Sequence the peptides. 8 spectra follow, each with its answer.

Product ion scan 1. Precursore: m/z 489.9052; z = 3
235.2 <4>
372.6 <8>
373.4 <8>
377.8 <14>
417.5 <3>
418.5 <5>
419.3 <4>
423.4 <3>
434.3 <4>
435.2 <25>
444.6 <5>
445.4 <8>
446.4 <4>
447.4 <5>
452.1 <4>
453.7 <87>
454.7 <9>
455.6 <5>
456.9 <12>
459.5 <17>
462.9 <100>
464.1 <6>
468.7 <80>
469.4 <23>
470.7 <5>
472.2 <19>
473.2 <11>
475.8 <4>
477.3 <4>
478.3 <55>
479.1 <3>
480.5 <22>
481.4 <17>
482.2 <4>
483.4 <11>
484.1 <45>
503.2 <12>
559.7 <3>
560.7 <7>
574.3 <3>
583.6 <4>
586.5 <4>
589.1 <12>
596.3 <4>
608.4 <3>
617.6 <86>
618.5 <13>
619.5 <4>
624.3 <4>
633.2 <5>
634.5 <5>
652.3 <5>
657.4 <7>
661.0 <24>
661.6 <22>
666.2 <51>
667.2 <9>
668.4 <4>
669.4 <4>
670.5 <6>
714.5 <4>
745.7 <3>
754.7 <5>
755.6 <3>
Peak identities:
ion	m/z
y8 2+	377.8
y12 2+	589.1
y13 2+	617.6
y14 2+	661.0
b2	235.2
b10 2+	483.4
b14 2+	661.6
y5 or y10 2+	503.2
p-H2O 3+	484.1
Call: M(ox)SGGDHIHGGTVVGK
Est. probability: 0.99
PTMs: oxidation on M1
Theoretical neutral mass: 1466.6936 Da
Precursor error: +0.1 ppm
Explained intensity: 24%
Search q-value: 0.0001

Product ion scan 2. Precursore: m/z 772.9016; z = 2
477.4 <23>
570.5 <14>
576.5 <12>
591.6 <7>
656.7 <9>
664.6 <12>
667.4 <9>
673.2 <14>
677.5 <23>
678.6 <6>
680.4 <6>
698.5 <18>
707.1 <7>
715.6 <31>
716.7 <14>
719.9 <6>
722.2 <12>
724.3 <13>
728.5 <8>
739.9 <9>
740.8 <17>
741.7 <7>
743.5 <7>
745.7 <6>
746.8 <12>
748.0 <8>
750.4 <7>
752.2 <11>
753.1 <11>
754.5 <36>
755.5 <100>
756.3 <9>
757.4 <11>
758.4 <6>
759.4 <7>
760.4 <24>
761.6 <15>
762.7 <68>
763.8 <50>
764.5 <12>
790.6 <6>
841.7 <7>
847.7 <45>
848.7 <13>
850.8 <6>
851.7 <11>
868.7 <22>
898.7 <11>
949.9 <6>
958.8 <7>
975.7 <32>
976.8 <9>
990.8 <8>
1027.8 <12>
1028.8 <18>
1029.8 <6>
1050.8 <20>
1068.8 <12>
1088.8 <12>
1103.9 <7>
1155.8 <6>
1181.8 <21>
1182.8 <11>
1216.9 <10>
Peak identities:
ion	m/z
y4	477.4
y5	576.5
y6	677.5
y7	790.6
y8	847.7
y9	975.7
y10	1088.8
y11	1216.9
y12 2+	673.2
b5	570.5
b6	698.5
b7	755.5
b8	868.7
b10	1068.8
b11	1155.8
y13-H2O 2+	728.5
b6-H2O	680.4
b10-H2O	1050.8
y6 isotope	678.6
b7 isotope	756.3
y8 isotope	848.7
y9 isotope	976.8
Call: AEQQLQGLTVSNEK
Est. probability: 0.99
PTMs: none
Theoretical neutral mass: 1543.7842 Da
Precursor error: +2.9 ppm
Explained intensity: 42%
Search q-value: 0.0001

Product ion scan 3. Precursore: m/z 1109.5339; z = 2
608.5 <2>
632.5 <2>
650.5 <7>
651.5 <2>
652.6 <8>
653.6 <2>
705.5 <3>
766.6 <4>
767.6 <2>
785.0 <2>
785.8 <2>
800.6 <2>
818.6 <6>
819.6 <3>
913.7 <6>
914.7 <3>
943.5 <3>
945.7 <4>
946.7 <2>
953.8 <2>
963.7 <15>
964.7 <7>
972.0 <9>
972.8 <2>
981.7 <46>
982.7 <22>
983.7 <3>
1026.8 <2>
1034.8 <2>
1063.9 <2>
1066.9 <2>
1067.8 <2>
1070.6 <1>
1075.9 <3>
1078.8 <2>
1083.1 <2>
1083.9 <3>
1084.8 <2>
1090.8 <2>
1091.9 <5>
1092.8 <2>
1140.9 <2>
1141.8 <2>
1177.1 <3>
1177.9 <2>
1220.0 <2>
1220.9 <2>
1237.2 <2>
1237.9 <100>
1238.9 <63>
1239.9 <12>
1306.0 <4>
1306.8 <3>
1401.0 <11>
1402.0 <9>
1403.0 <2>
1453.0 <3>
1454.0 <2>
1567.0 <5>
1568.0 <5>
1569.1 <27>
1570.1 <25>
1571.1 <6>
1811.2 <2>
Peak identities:
ion	m/z
y6	652.6
y7	766.6
y8	913.7
y9	1026.8
y10	1083.9
y12	1237.9
y13	1401.0
y15	1569.1
b7	650.5
b9	818.6
b10	981.7
b14	1306.0
b15	1453.0
b16	1567.0
y12-NH3	1220.9
b9-H2O	800.6
b10-H2O	963.7
b7 isotope	651.5
y6 isotope	653.6
y7 isotope	767.6
b9 isotope	819.6
b10 isotope	982.7
y10 isotope	1084.8
y12 isotope	1238.9
b14 isotope	1306.8
y13 isotope	1402.0
b16 isotope	1568.0
y15 isotope	1570.1
Call: YLGGSGDPAYPGGIFNPFGFGK
Est. probability: 0.99
PTMs: none
Theoretical neutral mass: 2217.0531 Da
Precursor error: +0.1 ppm
Explained intensity: 79%
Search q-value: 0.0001

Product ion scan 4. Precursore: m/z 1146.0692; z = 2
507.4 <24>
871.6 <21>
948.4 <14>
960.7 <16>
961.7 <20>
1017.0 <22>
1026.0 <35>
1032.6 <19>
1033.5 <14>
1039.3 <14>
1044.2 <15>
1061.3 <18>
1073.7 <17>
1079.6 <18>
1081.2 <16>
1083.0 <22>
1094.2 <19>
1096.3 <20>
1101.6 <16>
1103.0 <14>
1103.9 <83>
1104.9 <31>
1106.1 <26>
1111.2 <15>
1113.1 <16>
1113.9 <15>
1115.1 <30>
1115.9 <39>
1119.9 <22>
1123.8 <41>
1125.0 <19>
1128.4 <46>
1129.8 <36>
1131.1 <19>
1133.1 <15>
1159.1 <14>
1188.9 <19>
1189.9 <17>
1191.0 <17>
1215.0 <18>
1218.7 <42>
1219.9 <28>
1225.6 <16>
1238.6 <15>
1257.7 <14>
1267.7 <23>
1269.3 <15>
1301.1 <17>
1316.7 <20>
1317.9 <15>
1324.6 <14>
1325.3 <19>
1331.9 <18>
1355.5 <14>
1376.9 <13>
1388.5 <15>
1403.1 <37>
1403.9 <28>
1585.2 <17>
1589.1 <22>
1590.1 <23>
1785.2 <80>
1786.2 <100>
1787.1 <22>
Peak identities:
ion	m/z
y9	1032.6
y10	1103.9
y11	1218.7
y12	1331.9
y13	1403.1
y15	1589.1
y17	1785.2
y19 2+	1026.0
y20 2+	1061.3
b5	507.4
b10	960.7
b11	1073.7
b12	1188.9
b9-H2O	871.6
y9 isotope	1033.5
y10 isotope	1104.9
b12 isotope	1189.9
y13 isotope	1403.9
y15 isotope	1590.1
y17 isotope	1786.2
Call: AVAHQPVSVAIDAGGSSMQFYR
Est. probability: 0.90
PTMs: none
Theoretical neutral mass: 2290.1165 Da
Precursor error: +3.2 ppm
Explained intensity: 43%
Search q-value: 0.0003

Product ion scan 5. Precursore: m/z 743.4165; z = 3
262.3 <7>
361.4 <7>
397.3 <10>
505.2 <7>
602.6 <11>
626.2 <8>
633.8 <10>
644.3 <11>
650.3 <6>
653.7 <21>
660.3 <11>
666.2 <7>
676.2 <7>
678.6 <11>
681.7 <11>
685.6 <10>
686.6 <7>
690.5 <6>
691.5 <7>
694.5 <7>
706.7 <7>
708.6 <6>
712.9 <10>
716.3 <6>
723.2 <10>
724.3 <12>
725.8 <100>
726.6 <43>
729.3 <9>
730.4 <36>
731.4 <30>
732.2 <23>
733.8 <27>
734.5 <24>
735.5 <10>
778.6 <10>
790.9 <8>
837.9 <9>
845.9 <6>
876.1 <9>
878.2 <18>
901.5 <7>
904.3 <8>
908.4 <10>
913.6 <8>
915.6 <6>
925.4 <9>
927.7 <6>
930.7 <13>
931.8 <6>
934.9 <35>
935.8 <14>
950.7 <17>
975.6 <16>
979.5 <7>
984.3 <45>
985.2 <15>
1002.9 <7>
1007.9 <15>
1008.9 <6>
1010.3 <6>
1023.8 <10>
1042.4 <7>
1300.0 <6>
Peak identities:
ion	m/z
y2	262.3
y3	361.4
y5	602.6
y6	730.4
y8	930.7
y17 2+	901.5
y19 2+	1007.9
b6	653.7
b13 2+	650.3
b17 2+	878.2
b18 2+	934.9
b19 2+	984.3
y8-NH3	913.6
y13-H2O 2+	708.6
y8 isotope	931.8
Call: TIDPILAASM(ox)VVASLQQLVSR
Est. probability: 0.90
PTMs: oxidation on M10
Theoretical neutral mass: 2227.2246 Da
Precursor error: +1.4 ppm
Explained intensity: 28%
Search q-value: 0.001
Organism: Selaginella moellendorffii

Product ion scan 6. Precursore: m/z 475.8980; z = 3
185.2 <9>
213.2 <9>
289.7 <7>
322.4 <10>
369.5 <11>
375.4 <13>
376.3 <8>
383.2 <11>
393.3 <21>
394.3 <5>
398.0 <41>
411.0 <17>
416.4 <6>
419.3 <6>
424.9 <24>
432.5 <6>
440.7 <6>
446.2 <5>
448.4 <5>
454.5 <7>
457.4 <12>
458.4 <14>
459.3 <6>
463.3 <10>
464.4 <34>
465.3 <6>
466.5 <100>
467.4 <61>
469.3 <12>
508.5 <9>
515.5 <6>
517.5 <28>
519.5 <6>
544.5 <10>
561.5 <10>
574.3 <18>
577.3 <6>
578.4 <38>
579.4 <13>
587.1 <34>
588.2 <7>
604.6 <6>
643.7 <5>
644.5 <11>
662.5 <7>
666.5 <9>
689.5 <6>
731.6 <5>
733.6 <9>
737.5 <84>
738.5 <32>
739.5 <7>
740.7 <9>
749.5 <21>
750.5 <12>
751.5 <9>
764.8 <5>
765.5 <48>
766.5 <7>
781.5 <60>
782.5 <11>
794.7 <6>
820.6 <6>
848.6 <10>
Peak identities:
ion	m/z
y2	322.4
y3	393.3
y4	464.4
y5	578.4
b7	749.5
b8	848.6
b8 2+	424.9
b10 2+	517.5
y5-NH3	561.5
b10-H2O 2+	508.5
b7 2+ or y3-H2O	375.4
y3 isotope	394.3
y4 isotope	465.3
y5 isotope	579.4
b7 isotope	750.5
Call: KGM(ox)TAEDVNAAFR
Est. probability: 0.90
PTMs: oxidation on M3
Theoretical neutral mass: 1424.6718 Da
Precursor error: +0.3 ppm
Explained intensity: 24%
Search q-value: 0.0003

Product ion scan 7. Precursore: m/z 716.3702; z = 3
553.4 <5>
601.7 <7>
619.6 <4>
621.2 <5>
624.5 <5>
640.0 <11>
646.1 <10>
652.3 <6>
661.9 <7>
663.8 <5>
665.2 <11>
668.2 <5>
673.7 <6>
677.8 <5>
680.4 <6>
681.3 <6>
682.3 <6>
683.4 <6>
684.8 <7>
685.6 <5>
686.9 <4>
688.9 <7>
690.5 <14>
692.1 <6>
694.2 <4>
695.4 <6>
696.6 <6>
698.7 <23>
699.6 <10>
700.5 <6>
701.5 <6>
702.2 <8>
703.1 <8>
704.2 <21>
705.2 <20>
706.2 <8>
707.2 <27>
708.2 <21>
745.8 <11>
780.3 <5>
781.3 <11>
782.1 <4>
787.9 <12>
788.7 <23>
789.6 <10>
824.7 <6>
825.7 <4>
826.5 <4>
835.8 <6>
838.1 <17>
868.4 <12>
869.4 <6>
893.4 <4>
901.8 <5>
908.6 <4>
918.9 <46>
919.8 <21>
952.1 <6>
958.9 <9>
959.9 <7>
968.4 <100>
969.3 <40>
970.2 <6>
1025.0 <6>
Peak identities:
ion	m/z
y13 2+	745.8
y14 2+	781.3
y16 2+	868.4
y17 2+	918.9
y18 2+	968.4
b13-H2O 2+ or y18 3+	646.1
Call: VIVTSSAAAVM(ox)FDPNRPAER
Est. probability: 0.90
PTMs: oxidation on M11
Theoretical neutral mass: 2146.0841 Da
Precursor error: +2.2 ppm
Explained intensity: 27%
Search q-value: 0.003

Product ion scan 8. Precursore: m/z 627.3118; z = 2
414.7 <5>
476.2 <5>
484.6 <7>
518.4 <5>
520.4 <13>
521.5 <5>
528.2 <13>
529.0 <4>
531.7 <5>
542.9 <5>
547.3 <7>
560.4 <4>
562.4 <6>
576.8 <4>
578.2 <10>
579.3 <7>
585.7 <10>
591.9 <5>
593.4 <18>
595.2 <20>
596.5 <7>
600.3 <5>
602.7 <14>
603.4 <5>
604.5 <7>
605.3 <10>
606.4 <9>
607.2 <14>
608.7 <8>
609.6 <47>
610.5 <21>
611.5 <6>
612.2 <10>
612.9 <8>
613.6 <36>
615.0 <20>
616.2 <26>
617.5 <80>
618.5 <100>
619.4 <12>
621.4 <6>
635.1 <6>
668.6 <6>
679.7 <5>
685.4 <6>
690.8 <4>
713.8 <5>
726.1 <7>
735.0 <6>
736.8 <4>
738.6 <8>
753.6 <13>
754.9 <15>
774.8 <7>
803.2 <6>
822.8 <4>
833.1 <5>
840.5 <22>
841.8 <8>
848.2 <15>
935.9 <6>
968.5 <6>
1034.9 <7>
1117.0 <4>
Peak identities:
ion	m/z
y5	609.6
y7	753.6
y8	840.5
y9	968.5
y10 2+	520.4
p-H2O 2+	618.5
y5 isotope	610.5
Call: LTAQSGSGETFR
Est. probability: 0.90
PTMs: none
Theoretical neutral mass: 1252.6048 Da
Precursor error: +3.4 ppm
Explained intensity: 28%
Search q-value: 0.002
Organism: Selaginella moellendorffii

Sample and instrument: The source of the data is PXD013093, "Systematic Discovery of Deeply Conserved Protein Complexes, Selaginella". The sample was sourced from Selaginella moellendorffii. The peptides come from proteins digested with trypsin. Measured on Orbitrap Fusion Lumos. Fragments were measured at unit resolution, so match them within 0.5 m/z.